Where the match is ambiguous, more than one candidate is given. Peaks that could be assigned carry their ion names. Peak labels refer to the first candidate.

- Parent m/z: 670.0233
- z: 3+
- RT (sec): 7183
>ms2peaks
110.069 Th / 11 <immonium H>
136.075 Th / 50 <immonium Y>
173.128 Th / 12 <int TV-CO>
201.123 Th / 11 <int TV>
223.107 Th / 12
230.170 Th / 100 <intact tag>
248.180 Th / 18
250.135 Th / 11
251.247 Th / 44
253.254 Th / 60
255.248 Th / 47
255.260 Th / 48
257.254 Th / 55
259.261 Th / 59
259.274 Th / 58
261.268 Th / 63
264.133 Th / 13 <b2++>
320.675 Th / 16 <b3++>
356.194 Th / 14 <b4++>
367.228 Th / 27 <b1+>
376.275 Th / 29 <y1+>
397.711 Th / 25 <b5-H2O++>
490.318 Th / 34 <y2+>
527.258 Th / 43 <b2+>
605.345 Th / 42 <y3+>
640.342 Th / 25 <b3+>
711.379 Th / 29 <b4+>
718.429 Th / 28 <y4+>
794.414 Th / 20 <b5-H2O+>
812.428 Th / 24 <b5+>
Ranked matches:
1. [TMT6plex]-HC[Carbamidomethyl]LATVESYLDNK[TMT6plex] (very strong)
Elemental formula: C82[13C]8H144N20[15N]2O27S
Precursor error: -1.0 ppm
Intensity explained: 54%
Cleavages seen: 9 of 12
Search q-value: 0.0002
Source protein: Methyltransferase domain-containing protein (MGAL_10B078089, A0A8B6GZX7)
Organism: Mytilus galloprovincialis
Neutral mass: 2007.048 Da
Residues whose order the peaks leave open: V6-Y9

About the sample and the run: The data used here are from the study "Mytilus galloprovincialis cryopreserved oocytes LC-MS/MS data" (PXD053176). The sample was obtained from Mytilus galloprovincialis. Conditions of this sample: material: oocytes; multiplexed conditions: seawater control, DMSO 1.5 M, ethylene glycol 1.5 M, each cryoprotectant with flash freezing or monitored slow freezing; fraction: 5. Protein cleavage by trypsin. The mass spectrometer used for acquisition was LTQ Orbitrap Elite.